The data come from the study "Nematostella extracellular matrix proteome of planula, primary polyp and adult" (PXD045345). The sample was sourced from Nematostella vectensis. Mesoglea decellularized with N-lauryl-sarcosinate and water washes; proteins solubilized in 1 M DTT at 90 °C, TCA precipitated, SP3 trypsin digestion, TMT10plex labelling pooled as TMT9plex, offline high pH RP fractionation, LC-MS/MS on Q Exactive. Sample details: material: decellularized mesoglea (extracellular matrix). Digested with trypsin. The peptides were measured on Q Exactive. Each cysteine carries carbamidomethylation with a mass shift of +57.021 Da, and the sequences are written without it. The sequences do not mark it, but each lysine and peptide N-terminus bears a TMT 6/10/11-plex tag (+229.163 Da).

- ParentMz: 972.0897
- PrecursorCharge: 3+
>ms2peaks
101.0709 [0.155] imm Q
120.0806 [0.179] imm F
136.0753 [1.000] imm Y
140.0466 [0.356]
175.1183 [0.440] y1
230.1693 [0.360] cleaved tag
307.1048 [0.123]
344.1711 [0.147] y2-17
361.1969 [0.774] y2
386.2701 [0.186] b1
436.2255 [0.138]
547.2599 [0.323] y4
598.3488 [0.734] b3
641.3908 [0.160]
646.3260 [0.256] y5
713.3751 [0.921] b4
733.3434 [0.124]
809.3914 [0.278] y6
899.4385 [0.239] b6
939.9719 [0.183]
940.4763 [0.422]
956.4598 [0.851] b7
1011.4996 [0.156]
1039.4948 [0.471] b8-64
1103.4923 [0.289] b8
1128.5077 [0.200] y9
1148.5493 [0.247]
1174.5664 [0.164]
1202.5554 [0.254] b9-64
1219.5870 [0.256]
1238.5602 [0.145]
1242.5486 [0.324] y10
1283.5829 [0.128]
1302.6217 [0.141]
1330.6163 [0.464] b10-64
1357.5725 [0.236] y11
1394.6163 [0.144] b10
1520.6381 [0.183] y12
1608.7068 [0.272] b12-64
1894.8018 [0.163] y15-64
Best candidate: RPDDGEGM(ox)YQYDNGDFYVGEWR, probability 99%
Formula: C125[13C]4H177N32[15N]O43S
Mass error: -1.0 ppm
Cleavages seen: 15 of 21
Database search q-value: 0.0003
Source protein: Uncharacterized protein (NEMVEDRAFT_v1g171979, A7SLW6)
Protein positions: 11-32
Taxon: Nematostella vectensis
Precursor neutral mass: 2913.247 Da
Order not fixed by the main ion series: P2-D3, G5-E6, Y9-Q10, G14-F16, G19-E20